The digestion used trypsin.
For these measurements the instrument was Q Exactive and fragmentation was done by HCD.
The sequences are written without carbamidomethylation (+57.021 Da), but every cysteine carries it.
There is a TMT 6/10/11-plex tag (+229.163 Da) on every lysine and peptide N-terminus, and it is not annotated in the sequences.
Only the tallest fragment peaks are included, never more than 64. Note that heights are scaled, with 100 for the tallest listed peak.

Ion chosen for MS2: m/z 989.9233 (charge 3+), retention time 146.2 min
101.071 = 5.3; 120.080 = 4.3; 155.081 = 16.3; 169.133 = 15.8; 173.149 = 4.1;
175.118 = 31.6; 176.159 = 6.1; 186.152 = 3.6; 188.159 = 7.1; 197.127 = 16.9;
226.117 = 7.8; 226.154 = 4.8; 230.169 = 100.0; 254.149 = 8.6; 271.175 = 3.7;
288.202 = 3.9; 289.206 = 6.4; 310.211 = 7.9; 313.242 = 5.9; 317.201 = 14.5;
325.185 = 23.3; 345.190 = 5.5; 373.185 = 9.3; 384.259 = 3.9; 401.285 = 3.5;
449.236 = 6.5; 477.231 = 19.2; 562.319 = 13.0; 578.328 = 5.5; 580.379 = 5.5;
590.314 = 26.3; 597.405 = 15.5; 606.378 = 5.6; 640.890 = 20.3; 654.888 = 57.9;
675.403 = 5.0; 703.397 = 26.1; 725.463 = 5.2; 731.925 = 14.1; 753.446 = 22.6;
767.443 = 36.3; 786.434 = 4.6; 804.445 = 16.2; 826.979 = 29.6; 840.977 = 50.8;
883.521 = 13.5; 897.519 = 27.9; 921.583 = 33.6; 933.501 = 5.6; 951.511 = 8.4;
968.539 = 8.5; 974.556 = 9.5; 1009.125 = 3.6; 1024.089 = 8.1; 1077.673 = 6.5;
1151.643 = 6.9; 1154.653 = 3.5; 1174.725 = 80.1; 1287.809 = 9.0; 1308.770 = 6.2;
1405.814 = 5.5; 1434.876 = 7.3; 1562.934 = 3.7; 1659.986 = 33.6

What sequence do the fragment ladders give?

The uncharged mass of the precursor at m/z 989.9233 (3+) is 2966.748 Da.

y series, reading in from the C-terminus, initial value water plus a proton (19.018):
y1 175.118: +156.100 = R
y2 288.202: +113.084 = L/I
y3 401.285: +113.083 = L/I
y5 597.405: +196.120 = a mass that would fit P + V
y6 725.463: +128.058 = Q
y8 921.583: +196.120 = a mass that would fit P + V
y ion 1077.673: +156.090 = a mass that would fit R, or G + V
y ion 1174.725: +97.052 = P
y ion 1287.809: +113.084 = L/I
y ion 1434.876: +147.067 = F
y ion 1562.934: +128.058 = a mass that would fit Q, or A + G
y ion 1659.986: +97.052 = P
From the final y ion to the full peptide (MH+): 1307.77 = a gap that this step does not resolve

Beginning at a proton (1.007), read the b ions from the N-terminus:
b1 317.201: +316.194 = S with the terminal +229.16
b2 477.231: +160.030 = C(+57.02)
b3 590.314: +113.083 = L/I
b4 703.397: +113.083 = L/I
b5 804.445: +101.048 = T
b6 951.511: +147.066 = F
b7 1308.770: +357.259 = K(+229.16)
b8 1405.814: +97.044 = P

Sequence with mass gaps: SCLLTFKP[gap 128.058]FLP[gap 156.090][gap 196.120]Q[gap 196.120]LLR. Each L may be isoleucine.

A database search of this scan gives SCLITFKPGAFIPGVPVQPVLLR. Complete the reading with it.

128.058 = GA (calculated 128.059)
156.090 = GV (calculated 156.090)
196.120 = PV (calculated 196.121)
196.120 = PV (calculated 196.121)
The whole peptide comes to 2966.755 Da, against 2966.748 measured.

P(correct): 99%
Identified fragments:
230.169 → cleaved tag
1174.725 → y11
654.888 → b7(2+)
840.977 → b11(2+)
767.443 → b10(2+)
921.583 → y8
1659.986 → y16
175.118 → y1
897.519 → b12(2+)
590.314 → b3
703.397 → b4
325.185 → internal PVQ
477.231 → b2
197.127 → internal VP
155.081 → internal PG
804.445 → b5
169.133 → internal VP-CO
597.405 → y5
317.201 → b1
731.925 → b9(2+)
562.319 → a3
974.556 → b14(2+)
373.185 → internal PGAF
1287.809 → y12
254.149 → internal PGV
951.511 → b6
1024.089 → b15(2+)
310.211 → internal PVL
226.117 → internal QP
1434.876 → y13
449.236 → a2
1077.673 → y10
289.206 → a1
1308.770 → b7
606.378 → internal TFK
933.501 → b6-H2O
578.328 → internal PGVPVQ
580.379 → y5-NH3
1405.814 → b8
101.071 → imm Q
725.463 → y6
675.403 → a4
786.434 → b5-H2O
120.080 → imm F
288.202 → y2
384.259 → y3-NH3
1562.934 → y15
271.175 → y2-NH3
1009.125 → y17(2+)
401.285 → y3